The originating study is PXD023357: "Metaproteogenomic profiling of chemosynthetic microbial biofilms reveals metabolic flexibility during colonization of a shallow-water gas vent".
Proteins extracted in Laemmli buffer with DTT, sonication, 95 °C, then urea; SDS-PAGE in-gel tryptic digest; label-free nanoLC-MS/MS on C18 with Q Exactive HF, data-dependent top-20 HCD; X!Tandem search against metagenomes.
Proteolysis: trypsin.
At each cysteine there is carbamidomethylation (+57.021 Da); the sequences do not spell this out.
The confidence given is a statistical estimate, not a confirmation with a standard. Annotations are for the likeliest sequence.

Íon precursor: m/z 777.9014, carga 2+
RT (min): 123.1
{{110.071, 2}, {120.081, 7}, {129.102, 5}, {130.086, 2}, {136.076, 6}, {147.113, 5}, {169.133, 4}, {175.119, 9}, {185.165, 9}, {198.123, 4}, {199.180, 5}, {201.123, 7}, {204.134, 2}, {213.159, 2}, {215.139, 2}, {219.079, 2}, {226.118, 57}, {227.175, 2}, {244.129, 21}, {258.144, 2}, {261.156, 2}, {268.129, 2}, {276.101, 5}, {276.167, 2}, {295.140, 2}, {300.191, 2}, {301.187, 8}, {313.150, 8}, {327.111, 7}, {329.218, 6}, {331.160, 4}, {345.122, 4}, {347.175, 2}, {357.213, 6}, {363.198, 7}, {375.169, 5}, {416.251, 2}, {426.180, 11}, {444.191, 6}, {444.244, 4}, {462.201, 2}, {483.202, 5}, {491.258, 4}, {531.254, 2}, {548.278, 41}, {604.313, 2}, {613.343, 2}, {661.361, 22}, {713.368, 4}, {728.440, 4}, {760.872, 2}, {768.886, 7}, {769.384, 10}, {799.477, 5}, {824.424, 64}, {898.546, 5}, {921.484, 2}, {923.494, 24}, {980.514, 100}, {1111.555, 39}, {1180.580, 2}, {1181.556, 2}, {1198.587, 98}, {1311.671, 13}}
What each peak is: 175.119 -> y1, 276.167 -> y2, 363.198 -> y3, 491.258 -> y4, 548.278 -> y5, 661.361 -> y6, 824.424 -> y7, 923.494 -> y8, 980.514 -> y9, 1111.555 -> y10, 1198.587 -> y11, 1311.671 -> y12, 244.129 -> b3, 357.213 -> b4, 444.244 -> b5, 531.254 -> y5-NH3, 1180.580 -> y11-H2O, 1181.556 -> y11-NH3, 226.118 -> b3-H2O, 713.368 -> b8-H2O, 329.218 -> a4, 416.251 -> a5, 769.384 -> precursor-NH3++, 185.165 -> int(VI-CO), 201.123 -> int(IS), 213.159 -> int(VI), 219.079 -> int(SM), 276.101 -> int(SMG), 300.191 -> int(SVI), 375.169 -> int(SMGV), 136.076 -> imm(Y)
Sequences that fit: {"GSVISMGVYIGQSTR": "99%"}
Modifications: none
Backbone bonds with an ion: 12 of 14
Observed mass: 1553.788 Da